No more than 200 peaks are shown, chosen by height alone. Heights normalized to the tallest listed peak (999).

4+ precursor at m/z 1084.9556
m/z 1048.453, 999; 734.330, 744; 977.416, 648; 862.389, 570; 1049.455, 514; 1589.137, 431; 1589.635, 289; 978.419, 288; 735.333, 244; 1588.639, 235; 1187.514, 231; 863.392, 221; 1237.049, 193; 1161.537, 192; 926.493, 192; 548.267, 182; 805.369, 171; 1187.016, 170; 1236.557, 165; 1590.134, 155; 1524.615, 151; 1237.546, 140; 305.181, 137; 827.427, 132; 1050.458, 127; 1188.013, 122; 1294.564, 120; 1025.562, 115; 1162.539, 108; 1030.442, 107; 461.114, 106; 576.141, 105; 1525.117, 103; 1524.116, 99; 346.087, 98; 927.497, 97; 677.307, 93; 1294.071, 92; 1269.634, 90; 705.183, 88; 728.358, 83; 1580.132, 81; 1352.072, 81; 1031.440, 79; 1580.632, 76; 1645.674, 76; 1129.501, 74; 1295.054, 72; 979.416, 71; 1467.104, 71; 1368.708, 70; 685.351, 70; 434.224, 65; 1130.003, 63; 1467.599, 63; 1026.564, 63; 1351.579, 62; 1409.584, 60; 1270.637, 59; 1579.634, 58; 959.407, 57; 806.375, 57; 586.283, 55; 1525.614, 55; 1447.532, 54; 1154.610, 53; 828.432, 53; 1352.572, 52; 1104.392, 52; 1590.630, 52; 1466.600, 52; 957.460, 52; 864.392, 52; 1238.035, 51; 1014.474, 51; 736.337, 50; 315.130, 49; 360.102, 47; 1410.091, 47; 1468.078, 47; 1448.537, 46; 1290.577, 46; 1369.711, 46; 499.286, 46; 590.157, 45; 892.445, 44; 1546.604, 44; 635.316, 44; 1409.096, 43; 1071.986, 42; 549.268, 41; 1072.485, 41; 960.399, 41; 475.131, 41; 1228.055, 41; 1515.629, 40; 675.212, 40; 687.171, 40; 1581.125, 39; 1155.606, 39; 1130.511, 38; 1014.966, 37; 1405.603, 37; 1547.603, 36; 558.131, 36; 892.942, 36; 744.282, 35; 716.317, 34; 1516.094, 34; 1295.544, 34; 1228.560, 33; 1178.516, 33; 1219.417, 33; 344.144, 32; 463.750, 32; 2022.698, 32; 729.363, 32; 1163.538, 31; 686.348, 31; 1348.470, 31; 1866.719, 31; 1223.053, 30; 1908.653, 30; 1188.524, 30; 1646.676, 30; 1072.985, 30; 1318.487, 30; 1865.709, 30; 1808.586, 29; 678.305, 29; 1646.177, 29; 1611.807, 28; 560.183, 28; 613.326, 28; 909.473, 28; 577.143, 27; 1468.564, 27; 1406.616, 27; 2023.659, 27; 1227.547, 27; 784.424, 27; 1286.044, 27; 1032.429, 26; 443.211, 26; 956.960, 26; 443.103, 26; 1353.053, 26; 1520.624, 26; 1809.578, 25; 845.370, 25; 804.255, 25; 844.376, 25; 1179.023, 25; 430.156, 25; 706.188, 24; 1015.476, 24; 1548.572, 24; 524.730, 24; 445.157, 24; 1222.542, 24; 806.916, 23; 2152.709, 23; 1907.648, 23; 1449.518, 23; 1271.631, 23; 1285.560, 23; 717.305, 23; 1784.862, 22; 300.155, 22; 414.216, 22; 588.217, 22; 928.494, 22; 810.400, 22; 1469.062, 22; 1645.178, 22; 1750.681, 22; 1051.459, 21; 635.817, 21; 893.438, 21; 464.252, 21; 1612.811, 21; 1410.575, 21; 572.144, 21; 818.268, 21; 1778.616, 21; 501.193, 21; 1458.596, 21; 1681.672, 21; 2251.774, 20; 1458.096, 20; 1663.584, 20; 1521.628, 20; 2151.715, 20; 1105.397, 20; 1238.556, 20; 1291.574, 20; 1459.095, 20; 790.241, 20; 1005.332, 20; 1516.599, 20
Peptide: LQKENDVVVEDVKDGDEDDDDVDDDDDEIADGAGENEASK (0.99)
Elemental formula: C172H266N46O85 | Error: +0.6 ppm | Intensity explained: 85% | Bonds covered: 32 of 39 | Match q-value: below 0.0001 | Protein's organism: Arabidopsis thaliana | Neutral mass: 4335.793 Da | Stretches of unproven order: L1-E4, K13-D14, G15-D16, A38-K40
Assignments: [(300.155, "internal IAD"), (305.181, "y3"), (315.130, "internal NEA"), (344.144, "internal VED"), (346.087, "internal DDD"), (360.102, "internal DED"), (414.216, "b7++"), (430.156, "internal GENE"), (434.224, "y4"), (443.211, "internal VVED"), (445.157, "internal DDDV"), (461.114, "internal DDDD"), (463.750, "b8++"), (464.252, "b8++ isotope"), (475.131, "internal DEDD"), (499.286, "b4"), (524.730, "y11++"), (548.267, "y5"), (549.268, "y5 isotope"), (613.326, "b5"), (635.316, "b11++"), (635.817, "b11++ isotope"), (677.307, "y6"), (678.305, "y6 isotope"), (716.317, "y7-H2O"), (717.305, "y7-NH3"), (728.358, "b6"), (729.363, "b6 isotope"), (734.330, "y7"), (735.333, "y7 isotope"), (736.337, "y7 2nd isotope"), (805.369, "y8"), (806.375, "y8 isotope"), (810.400, "b7-NH3"), (827.427, "b7"), (828.432, "b7 isotope"), (844.376, "y9-H2O"), (845.370, "y9-NH3"), (862.389, "y9"), (863.392, "y9 isotope"), (864.392, "y9 2nd isotope"), (892.445, "b16++"), (892.942, "b16++ isotope"), (893.438, "b16++ 2nd isotope"), (909.473, "b8-NH3"), (926.493, "b8"), (927.497, "b8 isotope"), (928.494, "b8 2nd isotope"), (956.960, "b17++"), (957.460, "b17++ isotope"), (959.407, "y10-H2O"), (960.399, "y10-NH3"), (977.416, "y10"), (978.419, "y10 isotope"), (979.416, "y10 2nd isotope"), (1014.474, "b18++"), (1014.966, "b18++ isotope"), (1015.476, "b18++ 2nd isotope"), (1025.562, "b9"), (1026.564, "b9 isotope"), (1030.442, "y11-H2O"), (1031.440, "y11-H2O isotope"), (1048.453, "y11"), (1049.455, "y11 isotope"), (1050.458, "y11 2nd isotope"), (1051.459, "y11 3rd isotope"), (1071.986, "b19++"), (1072.485, "b19++ isotope"), (1072.985, "b19++ 2nd isotope"), (1129.501, "b20++"), (1130.003, "b20++ isotope"), (1130.511, "b20++ 2nd isotope"), (1154.610, "b10"), (1155.606, "b10 isotope"), (1161.537, "y12"), (1162.539, "y12 isotope"), (1163.538, "y12 2nd isotope"), (1187.016, "b21++"), (1187.514, "b21++ isotope"), (1188.013, "b21++ 2nd isotope"), (1188.524, "b21++ 3rd isotope"), (1227.547, "b22-H2O++"), (1228.055, "b22-H2O++ isotope"), (1228.560, "b22-H2O++ 2nd isotope"), (1236.557, "b22++"), (1237.049, "b22++ isotope"), (1237.546, "b22++ 2nd isotope"), (1269.634, "b11"), (1270.637, "b11 isotope"), (1271.631, "b11 2nd isotope"), (1285.560, "b23-NH3++"), (1290.577, "y13"), (1291.574, "y13 isotope"), (1294.071, "b23++"), (1294.564, "b23++ isotope"), (1351.579, "b24++"), (1352.072, "b24++ isotope"), (1352.572, "b24++ 2nd isotope"), (1368.708, "b12"), (1369.711, "b12 isotope"), (1405.603, "y14"), (1406.616, "y14 isotope"), (1409.096, "b25++"), (1458.096, "b26-NH3++"), (1458.596, "b26-NH3++ isotope"), (1459.095, "b26-NH3++ 2nd isotope"), (1466.600, "b26++"), (1467.104, "b26++ isotope"), (1467.599, "b26++ 2nd isotope"), (1520.624, "y15"), (1521.628, "y15 isotope"), (1524.116, "b27++"), (1524.615, "b27++ isotope"), (1525.117, "b27++ 2nd isotope"), (1525.614, "b27++ 3rd isotope"), (1579.634, "b28-H2O++"), (1580.132, "b28-H2O++ isotope"), (1580.632, "b28-H2O++ 2nd isotope"), (1581.125, "b28-H2O++ 3rd isotope"), (1588.639, "b28++"), (1589.137, "b28++ isotope"), (1589.635, "b28++ 2nd isotope"), (1590.134, "b28++ 3rd isotope"), (1611.807, "b14"), (1612.811, "b14 isotope"), (1645.178, "b29++"), (1645.674, "b29++ isotope"), (1646.177, "b29++ 2nd isotope"), (1646.676, "b29++ 3rd isotope"), (1750.681, "y17"), (1865.709, "y18"), (1866.719, "y18 isotope")]

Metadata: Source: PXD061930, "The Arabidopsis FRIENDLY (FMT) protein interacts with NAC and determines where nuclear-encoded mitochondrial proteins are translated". This one is from Arabidopsis thaliana. Conditions of this sample: material: seedlings; time: 8 days growth, 6 h biotin labelling; medium: liquid medium; extract: streptavidin-purified biotinylated proteins, on-bead trypsin digest. Digestion was done with trypsin. Tandem mass spectra were obtained on Q Exactive Plus.